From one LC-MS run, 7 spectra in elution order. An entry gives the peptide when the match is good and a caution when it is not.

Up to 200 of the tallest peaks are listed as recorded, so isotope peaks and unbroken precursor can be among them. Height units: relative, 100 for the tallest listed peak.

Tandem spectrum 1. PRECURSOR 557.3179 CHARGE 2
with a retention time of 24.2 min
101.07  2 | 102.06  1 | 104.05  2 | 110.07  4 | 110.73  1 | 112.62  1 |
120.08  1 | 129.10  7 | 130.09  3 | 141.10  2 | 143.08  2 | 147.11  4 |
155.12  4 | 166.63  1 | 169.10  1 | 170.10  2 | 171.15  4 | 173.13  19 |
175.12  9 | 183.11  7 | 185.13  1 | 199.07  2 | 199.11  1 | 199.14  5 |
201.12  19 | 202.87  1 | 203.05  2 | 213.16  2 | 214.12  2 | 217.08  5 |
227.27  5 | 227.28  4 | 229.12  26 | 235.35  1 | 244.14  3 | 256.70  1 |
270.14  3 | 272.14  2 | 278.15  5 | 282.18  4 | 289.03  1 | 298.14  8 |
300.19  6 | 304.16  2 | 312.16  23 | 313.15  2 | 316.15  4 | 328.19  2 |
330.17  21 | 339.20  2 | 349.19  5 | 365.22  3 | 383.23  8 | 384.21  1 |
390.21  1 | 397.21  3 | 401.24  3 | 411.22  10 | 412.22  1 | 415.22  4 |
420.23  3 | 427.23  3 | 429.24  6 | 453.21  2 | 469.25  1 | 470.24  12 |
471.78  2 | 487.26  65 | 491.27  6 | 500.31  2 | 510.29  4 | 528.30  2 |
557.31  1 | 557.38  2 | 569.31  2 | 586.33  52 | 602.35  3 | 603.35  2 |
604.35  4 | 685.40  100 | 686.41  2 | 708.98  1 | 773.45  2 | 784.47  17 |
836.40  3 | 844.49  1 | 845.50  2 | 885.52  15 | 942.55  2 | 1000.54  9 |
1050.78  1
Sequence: LDTVVVPTNR [near certain, 99%]
Explained peaks: 171.15 -> internal VV-CO | 175.12 -> y1 | 199.07 -> internal DT-H2O | 199.11 -> internal PT | 199.14 -> internal VV | 201.12 -> a2 | 217.08 -> internal DT | 229.12 -> b2 | 272.14 -> y2-NH3 | 282.18 -> internal TVV-H2O | 298.14 -> internal DTV-H2O | 300.19 -> internal TVV | 312.16 -> b3-H2O | 313.15 -> internal PTN | 316.15 -> internal DTV | 330.17 -> b3 | 390.21 -> y3 | 401.24 -> a4 | 411.22 -> b4-H2O | 412.22 -> internal VPTN | 415.22 -> internal DTVV | 429.24 -> b4 | 469.25 -> y4-H2O | 470.24 -> y4-NH3 | 487.26 -> y4 | 500.31 -> a5 | 510.29 -> b5-H2O | 528.30 -> b5 | 569.31 -> y5-NH3 | 586.33 -> y5 | 685.40 -> y6 | 686.41 -> y6 isotope | 784.47 -> y7 | 885.52 -> y8 | 1000.54 -> y9

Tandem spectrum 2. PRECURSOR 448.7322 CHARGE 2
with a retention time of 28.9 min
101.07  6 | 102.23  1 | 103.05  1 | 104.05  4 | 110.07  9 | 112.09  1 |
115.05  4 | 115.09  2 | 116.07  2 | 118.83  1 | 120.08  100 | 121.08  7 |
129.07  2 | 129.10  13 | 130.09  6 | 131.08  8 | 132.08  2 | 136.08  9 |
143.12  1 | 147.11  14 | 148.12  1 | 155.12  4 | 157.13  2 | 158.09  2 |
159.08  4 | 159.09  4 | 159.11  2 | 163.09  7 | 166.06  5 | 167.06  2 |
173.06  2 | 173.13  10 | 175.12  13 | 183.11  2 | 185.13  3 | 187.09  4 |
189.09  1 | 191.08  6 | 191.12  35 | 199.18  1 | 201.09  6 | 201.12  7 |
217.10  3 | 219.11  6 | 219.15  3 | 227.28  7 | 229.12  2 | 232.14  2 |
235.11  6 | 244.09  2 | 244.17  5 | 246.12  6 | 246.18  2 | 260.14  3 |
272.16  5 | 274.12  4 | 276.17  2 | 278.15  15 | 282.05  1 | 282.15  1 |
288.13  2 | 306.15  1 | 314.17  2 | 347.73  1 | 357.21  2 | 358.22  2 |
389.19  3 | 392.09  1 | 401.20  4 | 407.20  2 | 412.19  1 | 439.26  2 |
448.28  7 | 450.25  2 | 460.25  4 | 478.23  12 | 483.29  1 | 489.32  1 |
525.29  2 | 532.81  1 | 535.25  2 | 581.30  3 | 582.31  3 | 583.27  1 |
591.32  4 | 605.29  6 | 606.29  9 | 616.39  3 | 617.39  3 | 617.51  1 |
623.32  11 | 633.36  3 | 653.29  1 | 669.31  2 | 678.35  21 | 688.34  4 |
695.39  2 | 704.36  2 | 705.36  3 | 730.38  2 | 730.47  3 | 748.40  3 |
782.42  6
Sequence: AFSIAEMK [near certain, 99%]
Explained peaks: 104.05 -> imm(M) | 120.08 -> imm(F) | 121.08 -> imm(F) isotope | 129.10 -> y1-H2O | 130.09 -> y1-NH3 | 147.11 -> y1 | 148.12 -> y1 isotope | 157.13 -> internal IA-CO | 173.13 -> internal SI-CO | 183.11 -> internal SI-H2O | 185.13 -> internal IA | 191.12 -> a2 | 201.09 -> internal AE | 201.12 -> internal SI | 217.10 -> internal FS-H2O | 219.11 -> b2 | 235.11 -> internal FS | 260.14 -> y2-H2O | 272.16 -> internal SIA | 278.15 -> y2 | 288.13 -> b3-H2O | 306.15 -> b3 | 314.17 -> internal IAE | 389.19 -> y3-H2O | 401.20 -> internal SIAE | 407.20 -> y3 | 478.23 -> y4 | 591.32 -> y5 | 678.35 -> y6

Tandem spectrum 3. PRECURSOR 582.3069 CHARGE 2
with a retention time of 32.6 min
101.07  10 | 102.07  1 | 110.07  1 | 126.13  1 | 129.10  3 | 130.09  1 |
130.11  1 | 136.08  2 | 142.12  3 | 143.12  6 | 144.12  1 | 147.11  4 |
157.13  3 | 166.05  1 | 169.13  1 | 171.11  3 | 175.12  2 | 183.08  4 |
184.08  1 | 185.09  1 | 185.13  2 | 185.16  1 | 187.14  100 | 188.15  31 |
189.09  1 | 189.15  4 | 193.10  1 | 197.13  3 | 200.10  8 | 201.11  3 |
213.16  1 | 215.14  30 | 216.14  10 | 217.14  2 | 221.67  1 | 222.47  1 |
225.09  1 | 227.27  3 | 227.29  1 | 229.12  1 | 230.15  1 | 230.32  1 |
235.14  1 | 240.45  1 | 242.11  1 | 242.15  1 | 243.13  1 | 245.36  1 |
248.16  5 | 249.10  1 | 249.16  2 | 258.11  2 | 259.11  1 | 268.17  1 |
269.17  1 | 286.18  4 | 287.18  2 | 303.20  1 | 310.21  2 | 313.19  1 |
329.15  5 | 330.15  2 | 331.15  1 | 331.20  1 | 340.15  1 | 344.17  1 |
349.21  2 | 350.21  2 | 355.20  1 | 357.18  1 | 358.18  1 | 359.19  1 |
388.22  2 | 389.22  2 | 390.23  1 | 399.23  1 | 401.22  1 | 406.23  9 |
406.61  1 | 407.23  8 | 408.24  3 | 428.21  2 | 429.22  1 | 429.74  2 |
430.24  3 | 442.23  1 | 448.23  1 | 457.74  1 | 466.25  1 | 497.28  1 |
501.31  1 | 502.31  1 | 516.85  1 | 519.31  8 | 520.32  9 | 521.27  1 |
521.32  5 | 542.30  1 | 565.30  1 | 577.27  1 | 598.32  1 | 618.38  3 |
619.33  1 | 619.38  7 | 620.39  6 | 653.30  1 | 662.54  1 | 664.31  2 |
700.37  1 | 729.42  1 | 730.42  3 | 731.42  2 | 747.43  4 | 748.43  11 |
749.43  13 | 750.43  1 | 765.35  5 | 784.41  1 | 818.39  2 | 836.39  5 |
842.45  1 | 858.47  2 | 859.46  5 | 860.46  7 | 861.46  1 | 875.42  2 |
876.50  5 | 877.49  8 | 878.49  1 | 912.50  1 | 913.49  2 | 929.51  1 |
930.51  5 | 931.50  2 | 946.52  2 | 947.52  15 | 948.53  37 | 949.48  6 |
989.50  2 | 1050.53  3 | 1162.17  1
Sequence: ITLATSESWR [near certain, 99%]
Explained peaks: 175.12 -> y1 | 187.14 -> a2 | 188.15 -> a2 isotope | 189.15 -> a2 2nd isotope | 197.13 -> b2-H2O | 215.14 -> b2 | 216.14 -> b2 isotope | 217.14 -> b2 2nd isotope | 268.17 -> internal TLA-H2O | 286.18 -> internal TLA | 310.21 -> b3-H2O | 344.17 -> y2-NH3 | 448.23 -> y3 | 577.27 -> y4 | 664.31 -> y5 | 765.35 -> y6 | 818.39 -> y7-H2O | 836.39 -> y7 | 949.48 -> y8 | 989.50 -> b9 | 1050.53 -> y9

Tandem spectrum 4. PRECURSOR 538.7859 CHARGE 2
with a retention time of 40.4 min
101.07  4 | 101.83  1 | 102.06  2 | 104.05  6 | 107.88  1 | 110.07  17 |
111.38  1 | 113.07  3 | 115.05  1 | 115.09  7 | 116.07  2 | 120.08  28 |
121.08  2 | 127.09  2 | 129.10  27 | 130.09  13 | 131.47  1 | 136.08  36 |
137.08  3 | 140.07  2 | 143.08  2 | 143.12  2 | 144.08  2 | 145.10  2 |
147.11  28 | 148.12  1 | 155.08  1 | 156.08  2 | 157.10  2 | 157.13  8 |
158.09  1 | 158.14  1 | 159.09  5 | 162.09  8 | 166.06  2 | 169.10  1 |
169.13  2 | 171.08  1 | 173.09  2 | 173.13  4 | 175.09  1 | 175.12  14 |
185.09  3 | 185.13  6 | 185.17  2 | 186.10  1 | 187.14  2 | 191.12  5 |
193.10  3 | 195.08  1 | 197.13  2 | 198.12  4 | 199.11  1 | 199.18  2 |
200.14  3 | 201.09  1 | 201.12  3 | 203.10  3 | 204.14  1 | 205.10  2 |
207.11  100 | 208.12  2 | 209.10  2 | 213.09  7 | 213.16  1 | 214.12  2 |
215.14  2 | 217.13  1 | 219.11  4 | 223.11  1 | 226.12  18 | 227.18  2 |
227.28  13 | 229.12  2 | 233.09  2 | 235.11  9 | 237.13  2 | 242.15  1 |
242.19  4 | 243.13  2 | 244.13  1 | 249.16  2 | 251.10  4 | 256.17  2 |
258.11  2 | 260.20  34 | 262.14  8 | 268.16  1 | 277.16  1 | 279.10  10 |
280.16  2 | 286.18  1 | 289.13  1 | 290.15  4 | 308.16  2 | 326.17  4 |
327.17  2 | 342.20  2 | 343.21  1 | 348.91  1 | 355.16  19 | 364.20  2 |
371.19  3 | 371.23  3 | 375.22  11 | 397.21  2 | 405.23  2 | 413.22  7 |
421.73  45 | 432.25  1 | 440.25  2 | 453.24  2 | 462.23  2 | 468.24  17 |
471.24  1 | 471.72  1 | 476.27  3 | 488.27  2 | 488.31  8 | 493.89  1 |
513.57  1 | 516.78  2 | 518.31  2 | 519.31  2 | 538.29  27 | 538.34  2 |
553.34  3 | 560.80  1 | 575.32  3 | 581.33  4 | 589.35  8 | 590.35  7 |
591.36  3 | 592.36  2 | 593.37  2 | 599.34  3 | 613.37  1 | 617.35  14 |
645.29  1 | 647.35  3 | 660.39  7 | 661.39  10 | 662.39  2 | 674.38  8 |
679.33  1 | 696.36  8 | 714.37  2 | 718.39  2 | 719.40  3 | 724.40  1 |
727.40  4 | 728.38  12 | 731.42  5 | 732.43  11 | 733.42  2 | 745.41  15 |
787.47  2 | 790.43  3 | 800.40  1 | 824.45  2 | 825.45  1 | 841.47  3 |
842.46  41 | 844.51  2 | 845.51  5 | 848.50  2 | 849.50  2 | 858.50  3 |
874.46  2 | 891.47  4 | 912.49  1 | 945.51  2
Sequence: SFPQELLDK [near certain, 99%]
Explained peaks: 101.07 -> imm(Q) | 102.06 -> imm(E) | 120.08 -> imm(F) | 121.08 -> imm(F) isotope | 129.10 -> y1-H2O | 130.09 -> y1-NH3 | 147.11 -> y1 | 148.12 -> y1 isotope | 198.12 -> internal PQ-CO | 199.18 -> internal LL-CO | 201.12 -> internal LD-CO | 207.11 -> a2 | 208.12 -> a2 isotope | 215.14 -> internal EL-CO | 226.12 -> internal PQ | 227.18 -> internal LL | 229.12 -> internal LD | 235.11 -> b2 | 243.13 -> internal EL | 244.13 -> y2-H2O | 258.11 -> internal QE | 262.14 -> y2 | 342.20 -> internal LLD | 355.16 -> internal PQE | 364.20 -> y6-H2O^2+ | 371.19 -> internal QEL | 375.22 -> y3 | 413.22 -> y7-NH3^2+ | 421.73 -> y7^2+ | 468.24 -> internal PQEL | 471.24 -> internal ELLD | 488.31 -> y4 | 581.33 -> internal PQELL | 599.34 -> y5-H2O | 617.35 -> y5 | 696.36 -> internal PQELLD | 727.40 -> y6-H2O | 728.38 -> y6-NH3 | 745.41 -> y6 | 824.45 -> y7-H2O | 825.45 -> y7-H2O isotope | 842.46 -> y7

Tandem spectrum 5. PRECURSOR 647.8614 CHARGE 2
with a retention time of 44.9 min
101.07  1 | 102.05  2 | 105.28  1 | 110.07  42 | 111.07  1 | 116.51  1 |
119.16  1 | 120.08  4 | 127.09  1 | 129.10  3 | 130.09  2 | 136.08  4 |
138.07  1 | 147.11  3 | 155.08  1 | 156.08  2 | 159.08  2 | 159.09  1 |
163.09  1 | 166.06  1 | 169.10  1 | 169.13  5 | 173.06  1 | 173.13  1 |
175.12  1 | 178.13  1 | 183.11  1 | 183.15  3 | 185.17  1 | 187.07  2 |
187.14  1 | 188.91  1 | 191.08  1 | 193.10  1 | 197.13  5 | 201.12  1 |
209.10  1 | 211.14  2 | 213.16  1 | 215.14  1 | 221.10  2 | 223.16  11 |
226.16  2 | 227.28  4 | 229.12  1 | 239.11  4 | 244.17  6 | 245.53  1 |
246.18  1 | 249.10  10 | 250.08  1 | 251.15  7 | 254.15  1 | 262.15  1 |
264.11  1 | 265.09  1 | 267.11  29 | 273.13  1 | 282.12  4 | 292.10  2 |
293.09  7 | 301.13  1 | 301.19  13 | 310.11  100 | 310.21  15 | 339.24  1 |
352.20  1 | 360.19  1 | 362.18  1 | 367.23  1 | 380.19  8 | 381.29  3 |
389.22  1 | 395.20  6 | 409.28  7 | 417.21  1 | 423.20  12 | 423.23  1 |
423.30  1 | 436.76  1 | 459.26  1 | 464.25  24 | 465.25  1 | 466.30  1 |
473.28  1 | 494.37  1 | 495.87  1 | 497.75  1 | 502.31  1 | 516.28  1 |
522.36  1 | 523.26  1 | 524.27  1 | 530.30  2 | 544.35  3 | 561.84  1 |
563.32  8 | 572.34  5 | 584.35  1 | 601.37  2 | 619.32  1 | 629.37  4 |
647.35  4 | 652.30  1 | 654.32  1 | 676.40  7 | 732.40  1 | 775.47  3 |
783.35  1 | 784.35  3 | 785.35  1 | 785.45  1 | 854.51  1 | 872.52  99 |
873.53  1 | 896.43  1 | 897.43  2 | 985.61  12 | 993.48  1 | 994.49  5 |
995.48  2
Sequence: (carb)-EHIPVLVYGPK [very likely, 90%]
Explained peaks: 102.05 -> imm(E) | 110.07 -> imm(H) | 111.07 -> imm(H) isotope | 127.09 -> internal GP-CO | 129.10 -> y1-H2O | 130.09 -> y1-NH3 | 136.08 -> imm(Y) | 147.11 -> y1 | 155.08 -> internal GP | 169.13 -> internal PV-CO | 173.06 -> b1 | 183.15 -> internal IP-CO | 185.17 -> internal VL-CO | 197.13 -> internal PV | 211.14 -> internal IP | 213.16 -> internal VL | 223.16 -> internal HI-CO | 226.16 -> y2-H2O | 244.17 -> y2 | 251.15 -> internal HI | 282.12 -> a2 | 292.10 -> b2-H2O | 301.19 -> y3 | 310.11 -> b2 | 310.21 -> internal IPV | 395.20 -> a3 | 409.28 -> internal PVLV | 417.21 -> internal VYGP | 423.20 -> b3 | 423.30 -> internal IPVL | 436.76 -> y8^2+ | 464.25 -> y4 | 465.25 -> y4 isotope | 561.84 -> y10^2+ | 563.32 -> y5 | 572.34 -> internal PVLVY | 619.32 -> b5 | 629.37 -> internal PVLVYG | 676.40 -> y6 | 732.40 -> b6 | 775.47 -> y7 | 872.52 -> y8 | 873.53 -> y8 isotope | 985.61 -> y9

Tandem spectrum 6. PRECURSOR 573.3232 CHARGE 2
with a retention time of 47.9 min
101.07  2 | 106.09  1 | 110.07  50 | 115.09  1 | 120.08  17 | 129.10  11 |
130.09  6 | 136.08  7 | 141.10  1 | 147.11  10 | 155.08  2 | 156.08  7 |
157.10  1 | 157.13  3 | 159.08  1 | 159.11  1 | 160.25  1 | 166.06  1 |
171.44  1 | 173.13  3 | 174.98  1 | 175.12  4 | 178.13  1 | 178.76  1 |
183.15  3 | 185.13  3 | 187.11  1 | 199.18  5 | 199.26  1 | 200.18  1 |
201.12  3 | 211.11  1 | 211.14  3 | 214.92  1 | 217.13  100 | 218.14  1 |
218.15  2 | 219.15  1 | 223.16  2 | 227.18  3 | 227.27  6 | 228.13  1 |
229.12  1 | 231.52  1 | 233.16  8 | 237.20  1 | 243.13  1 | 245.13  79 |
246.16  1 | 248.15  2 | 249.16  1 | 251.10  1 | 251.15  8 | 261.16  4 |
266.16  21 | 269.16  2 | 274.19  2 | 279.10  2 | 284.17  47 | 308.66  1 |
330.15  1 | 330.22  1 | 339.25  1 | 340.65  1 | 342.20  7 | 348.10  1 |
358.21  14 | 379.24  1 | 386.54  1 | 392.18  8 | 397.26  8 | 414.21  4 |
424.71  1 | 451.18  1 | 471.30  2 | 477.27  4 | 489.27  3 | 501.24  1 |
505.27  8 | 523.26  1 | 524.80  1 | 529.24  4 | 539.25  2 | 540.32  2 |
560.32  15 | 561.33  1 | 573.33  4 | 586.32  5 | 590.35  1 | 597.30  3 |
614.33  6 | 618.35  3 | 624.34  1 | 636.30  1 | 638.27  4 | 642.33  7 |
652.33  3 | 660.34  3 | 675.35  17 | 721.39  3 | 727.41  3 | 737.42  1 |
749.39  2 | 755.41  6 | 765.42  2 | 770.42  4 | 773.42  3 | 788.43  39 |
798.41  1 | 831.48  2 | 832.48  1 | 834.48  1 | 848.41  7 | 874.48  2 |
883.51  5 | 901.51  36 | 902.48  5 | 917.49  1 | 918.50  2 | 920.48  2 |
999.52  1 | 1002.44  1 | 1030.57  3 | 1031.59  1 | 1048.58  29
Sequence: PFILDYLHK [near certain, 99%]
Explained peaks: 110.07 -> imm(H) | 120.08 -> imm(F) | 129.10 -> y1-H2O | 130.09 -> y1-NH3 | 136.08 -> imm(Y) | 147.11 -> y1 | 199.18 -> internal IL-CO | 200.18 -> internal IL-CO isotope | 201.12 -> internal LD-CO | 217.13 -> a2 | 218.14 -> a2 isotope | 223.16 -> internal LH-CO | 227.18 -> internal IL | 229.12 -> internal LD | 233.16 -> internal FI-CO | 245.13 -> b2 | 251.10 -> internal DY-CO | 251.15 -> internal LH | 261.16 -> internal FI | 266.16 -> y2-H2O | 279.10 -> internal DY | 284.17 -> y2 | 330.22 -> a3 | 342.20 -> internal ILD | 358.21 -> b3 | 379.24 -> y3-H2O | 392.18 -> internal LDY | 397.26 -> y3 | 414.21 -> internal YLH | 471.30 -> b4 | 489.27 -> internal FILD | 505.27 -> internal ILDY | 524.80 -> y8^2+ | 529.24 -> internal DYLH | 560.32 -> y4 | 561.33 -> y4 isotope | 586.32 -> b5 | 675.35 -> y5 | 721.39 -> a6 | 749.39 -> b6 | 770.42 -> y6-H2O | 788.43 -> y6 | 883.51 -> y7-H2O | 901.51 -> y7 | 1030.57 -> y8-H2O | 1048.58 -> y8

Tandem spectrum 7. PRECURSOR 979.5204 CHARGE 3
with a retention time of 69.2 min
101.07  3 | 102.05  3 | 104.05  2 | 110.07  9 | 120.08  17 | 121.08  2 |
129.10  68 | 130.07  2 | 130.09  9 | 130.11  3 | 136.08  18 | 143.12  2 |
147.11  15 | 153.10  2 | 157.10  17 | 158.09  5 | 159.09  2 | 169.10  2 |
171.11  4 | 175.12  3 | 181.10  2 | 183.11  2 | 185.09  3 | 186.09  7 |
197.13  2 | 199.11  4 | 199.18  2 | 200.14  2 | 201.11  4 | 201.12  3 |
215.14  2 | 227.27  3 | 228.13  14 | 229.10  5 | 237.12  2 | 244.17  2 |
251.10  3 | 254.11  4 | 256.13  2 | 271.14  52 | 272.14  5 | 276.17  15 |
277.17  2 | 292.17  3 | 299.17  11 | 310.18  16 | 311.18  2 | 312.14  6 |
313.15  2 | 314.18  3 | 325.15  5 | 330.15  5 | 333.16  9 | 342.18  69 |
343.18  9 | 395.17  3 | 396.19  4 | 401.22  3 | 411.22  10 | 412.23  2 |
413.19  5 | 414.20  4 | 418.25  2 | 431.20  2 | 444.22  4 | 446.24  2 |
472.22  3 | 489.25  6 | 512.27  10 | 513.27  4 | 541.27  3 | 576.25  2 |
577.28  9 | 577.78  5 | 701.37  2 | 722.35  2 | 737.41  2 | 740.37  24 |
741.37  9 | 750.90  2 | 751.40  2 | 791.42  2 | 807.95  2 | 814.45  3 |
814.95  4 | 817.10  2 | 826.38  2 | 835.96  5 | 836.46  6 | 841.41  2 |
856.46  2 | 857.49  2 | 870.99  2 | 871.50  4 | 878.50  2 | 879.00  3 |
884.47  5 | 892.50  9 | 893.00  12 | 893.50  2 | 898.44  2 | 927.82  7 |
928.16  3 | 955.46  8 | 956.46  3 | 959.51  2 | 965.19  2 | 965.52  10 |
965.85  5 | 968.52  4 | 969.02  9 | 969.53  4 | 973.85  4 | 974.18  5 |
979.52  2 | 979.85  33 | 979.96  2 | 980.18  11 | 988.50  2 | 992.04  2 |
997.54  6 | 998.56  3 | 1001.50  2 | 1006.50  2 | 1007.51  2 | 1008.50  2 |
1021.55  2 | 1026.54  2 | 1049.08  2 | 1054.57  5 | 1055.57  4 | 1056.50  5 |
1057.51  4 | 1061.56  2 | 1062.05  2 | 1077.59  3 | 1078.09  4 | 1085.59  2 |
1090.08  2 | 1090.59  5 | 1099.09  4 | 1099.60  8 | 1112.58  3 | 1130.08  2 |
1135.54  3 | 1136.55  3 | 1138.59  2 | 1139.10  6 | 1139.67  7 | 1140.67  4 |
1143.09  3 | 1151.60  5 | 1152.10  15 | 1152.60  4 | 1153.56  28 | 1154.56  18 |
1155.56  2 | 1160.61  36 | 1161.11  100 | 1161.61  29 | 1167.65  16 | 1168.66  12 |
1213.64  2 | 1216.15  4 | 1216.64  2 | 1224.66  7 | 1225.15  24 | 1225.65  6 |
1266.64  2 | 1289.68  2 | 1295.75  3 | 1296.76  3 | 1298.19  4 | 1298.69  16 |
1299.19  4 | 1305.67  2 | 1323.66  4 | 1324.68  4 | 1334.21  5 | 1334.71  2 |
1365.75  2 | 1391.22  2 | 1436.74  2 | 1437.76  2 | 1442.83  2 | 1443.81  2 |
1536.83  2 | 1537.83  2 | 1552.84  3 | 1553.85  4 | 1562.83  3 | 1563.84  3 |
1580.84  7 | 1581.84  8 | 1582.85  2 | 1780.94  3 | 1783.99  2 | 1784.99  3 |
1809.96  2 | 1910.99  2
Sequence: (carb)-INAFKPTADRPFVLGLPTGGTPMTTYK [likely, 75%]
Explained peaks: 104.05 -> imm(M) | 120.08 -> imm(F) | 121.08 -> imm(F) isotope | 129.10 -> a1 | 130.09 -> y1-NH3 | 130.11 -> a1 isotope | 136.08 -> imm(Y) | 143.12 -> internal LG-CO | 147.11 -> y1 | 157.10 -> b1 | 158.09 -> internal NA-CO | 171.11 -> internal LG | 181.10 -> internal PT-H2O | 186.09 -> internal NA | 199.11 -> internal PT | 201.11 -> internal PM-CO | 229.10 -> internal PM | 254.11 -> b2-NH3 | 256.13 -> internal PTG | 271.14 -> b2 | 272.14 -> b2 isotope | 276.17 -> internal FK | 277.17 -> internal FK isotope | 292.17 -> y2-H2O | 310.18 -> y2 | 311.18 -> y2 isotope | 312.14 -> internal TPM-H2O | 313.15 -> internal PTGG | 314.18 -> a3 | 325.15 -> b3-NH3 | 330.15 -> internal TPM | 333.16 -> internal NAF | 342.18 -> b3 | 343.18 -> b3 isotope | 411.22 -> y3 | 412.23 -> y3 isotope | 414.20 -> internal PTGGT | 431.20 -> internal TPMT | 472.22 -> b4-NH3 | 489.25 -> b4 | 512.27 -> y4 | 513.27 -> y4 isotope | 541.27 -> internal PTADR | 577.28 -> y11^2+ | 577.78 -> y11^2+ isotope | 701.37 -> b12^2+ | 722.35 -> y6-H2O | 740.37 -> y6 | 741.37 -> y6 isotope | 750.90 -> b13^2+ | 751.40 -> b13^2+ isotope | 835.96 -> b15^2+ | 836.46 -> b15^2+ isotope | 841.41 -> y7 | 892.50 -> b16^2+ | 893.00 -> b16^2+ isotope | 893.50 -> b16^2+ 2nd isotope | 898.44 -> y8 | 955.46 -> y9 | 956.46 -> y9 isotope | 959.51 -> y18-H2O^2+ | 968.52 -> y18^2+ | 969.02 -> y18^2+ isotope | 969.53 -> y18^2+ 2nd isotope | 973.85 -> prec-NH3^3+ | 974.18 -> prec-NH3^3+ isotope | 979.52 -> prec^3+ | 1001.50 -> b9 | 1056.50 -> y10 | 1057.51 -> y10 isotope | 1061.56 -> y20^2+ | 1062.05 -> y20^2+ isotope | 1090.08 -> b21-H2O^2+ | 1090.59 -> b21-NH3^2+ | 1099.09 -> b21^2+ | 1099.60 -> b21^2+ isotope | 1135.54 -> y11-H2O | 1136.55 -> y11-H2O isotope | 1139.10 -> b22-NH3^2+ | 1151.60 -> y22-H2O^2+ | 1152.10 -> y22-NH3^2+ | 1152.60 -> y22-NH3^2+ isotope | 1153.56 -> y11 | 1154.56 -> y11 isotope | 1155.56 -> y11 2nd isotope | 1160.61 -> y22^2+ | 1216.15 -> y23-NH3^2+ | 1216.64 -> y23-NH3^2+ isotope | 1224.66 -> y23^2+ | 1266.64 -> y12 | 1289.68 -> y24-NH3^2+ | 1298.19 -> y24^2+ | 1323.66 -> y13 | 1436.74 -> y14 | 1783.99 -> b16 | 1784.99 -> b16 isotope

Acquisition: Proteolysis was carried out with trypsin. Ion dissociation was performed by HCD.